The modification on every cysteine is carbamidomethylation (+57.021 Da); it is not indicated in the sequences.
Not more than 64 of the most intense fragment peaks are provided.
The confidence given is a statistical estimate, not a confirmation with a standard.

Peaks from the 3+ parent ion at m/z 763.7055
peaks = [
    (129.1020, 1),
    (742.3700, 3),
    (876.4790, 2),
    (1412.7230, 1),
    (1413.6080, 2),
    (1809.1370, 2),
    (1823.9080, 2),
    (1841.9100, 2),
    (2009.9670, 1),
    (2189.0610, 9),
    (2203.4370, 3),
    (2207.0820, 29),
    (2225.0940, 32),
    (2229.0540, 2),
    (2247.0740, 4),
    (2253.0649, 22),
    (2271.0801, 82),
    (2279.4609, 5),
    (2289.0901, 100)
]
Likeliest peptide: GKM[+15.9949]DSRGEHRQDRRERPY
Reliability: 60%
Next best: anything else (40%)
Precursor neutral mass: 2288.095 Da
What each peak is: 742.3700 (parent-CH4SO+++), 876.4790 (y6), 1412.7230 (y10), 1413.6080 (b12), 1823.9080 (y14-H2O), 1841.9100 (y14), 2289.0901 (parent)

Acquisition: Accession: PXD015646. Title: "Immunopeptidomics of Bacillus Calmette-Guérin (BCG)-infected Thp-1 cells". Sample details: organism: Homo sapiens infected with Mycobacterium bovis BCG; strain: THP-1; material: macrophage-like cells (PMA-differentiated); treatment: infection with BCG-GFP; extract: HLA class I-bound peptides (W6/32 immunoprecipitation); fraction: pooled odd HPLC fractions. The peptides were measured without protease digestion. The instrument was Orbitrap Fusion Lumos.